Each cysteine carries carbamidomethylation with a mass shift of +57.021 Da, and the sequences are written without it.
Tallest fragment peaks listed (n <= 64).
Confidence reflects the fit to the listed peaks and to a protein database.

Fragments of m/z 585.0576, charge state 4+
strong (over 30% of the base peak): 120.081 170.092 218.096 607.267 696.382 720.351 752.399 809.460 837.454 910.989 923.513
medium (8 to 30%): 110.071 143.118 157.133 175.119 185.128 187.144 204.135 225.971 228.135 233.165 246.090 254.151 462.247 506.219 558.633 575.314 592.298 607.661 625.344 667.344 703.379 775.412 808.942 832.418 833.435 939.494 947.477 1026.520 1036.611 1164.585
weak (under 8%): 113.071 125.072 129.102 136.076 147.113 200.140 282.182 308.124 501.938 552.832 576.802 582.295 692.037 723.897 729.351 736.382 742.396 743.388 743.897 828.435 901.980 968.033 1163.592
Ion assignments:
- y1 +K, 147.113
- y2 +G, 204.135
- y6, 592.298
- y7 +H, 729.351
- y9 +PL, 939.494
- y10 +S, 1026.520
- y11 +H, 1163.592
- y11(2+), 582.295
- y13(2+) +GL, 667.344
- y14(2+) +L, 723.897
- y15(2+) +G, 752.399
- y15(3+), 501.938
- y16(2+) +L, 808.942
- y17(2+) +G, 837.454
- y17(3+), 558.633
- y18(2+) +F, 910.989
- y18(3+), 607.661
- b2 +NM, 246.090
- y1-18, 129.102
- y15-18(2+), 743.388
- y15-17(2+), 743.897
- y17-18(2+), 828.435
- y18-18(2+), 901.980
- a2, 218.096
- int(GLG), 228.135
- immonium H, 110.071
- immonium F, 120.081
Best match: NMGTLFGLGLGLHSPLHTGTEGK
Confidence in the match: 99%
Runners-up: -
Formula: C103H165N29O31S | Observed mass: 2336.201 Da | Order not shown by the fragments: N1-M2, G3-L5, G11-L12, P15-L16, T18-E21
Probable co-eluting peptide: FGHLGLAINLITSEDR/3 at m/z 585.98, with y1 175.119, y4 506.219, y5 607.267, b6 625.344, b7 696.382, y6 720.351, y7 833.435, b9 923.513, y8 947.477

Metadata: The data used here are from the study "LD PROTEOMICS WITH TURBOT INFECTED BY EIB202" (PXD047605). Taxon: Scophthalmus maximus. Experimental condition: material: liver lipid droplets; time: 48 hours post-injection; treatment: PBS injection (control). The protease used was trypsin. Spectra were recorded on Q Exactive HF using HCD fragmentation.